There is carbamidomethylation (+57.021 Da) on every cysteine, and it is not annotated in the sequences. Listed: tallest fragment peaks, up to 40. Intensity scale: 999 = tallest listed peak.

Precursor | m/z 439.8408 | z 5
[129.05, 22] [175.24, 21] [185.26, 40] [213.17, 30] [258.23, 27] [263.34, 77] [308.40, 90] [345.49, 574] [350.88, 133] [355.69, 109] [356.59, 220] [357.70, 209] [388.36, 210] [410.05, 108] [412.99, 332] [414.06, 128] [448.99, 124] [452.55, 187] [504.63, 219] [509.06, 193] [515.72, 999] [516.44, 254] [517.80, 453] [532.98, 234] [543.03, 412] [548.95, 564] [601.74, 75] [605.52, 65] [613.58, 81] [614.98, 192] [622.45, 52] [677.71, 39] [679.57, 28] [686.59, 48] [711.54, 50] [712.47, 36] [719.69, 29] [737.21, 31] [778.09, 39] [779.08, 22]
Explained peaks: y(2)-17 = 258.23, y(4)^2+ = 263.34, y(6)^2+ = 356.59, y(3) = 388.36, y(7)^2+ = 412.99, b(8)^2+ = 448.99, b(10)-18^2+ = 548.95, y(10)^2+ = 614.98, b(12)^2+ = 686.59, y(6) = 711.54
Match: KGQGLKHFAM[+15.9949]QELSVHLQK
How sure: strong, 90%
Could also be: nothing close
Calculated monoisotopic mass: 2194.1681 Da
Mass error: -0.2 ppm
Explained intensity: 27%
Cleavages seen: 6 of 18
Source protein: Marker of proliferation Ki-67 (MKI67, A0A8V0XI12)
Stretches of unproven order: K1-F8, M10-E12, S14-V15, L17-K19

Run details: Biological source: Gallus gallus. The study uses SILAC-based quantitative proteomics to characterise the protein composition of the mitotic chromosome scaffold in chicken cells. Heavy-labelled (Arg10/Lys8) and light samples are mixed and measured together, so each run holds several conditions. Proteins were digested with trypsin. Measurements were performed with LTQ Orbitrap Velos as the instrument. Expect fragment mass errors of up to 0.5 m/z.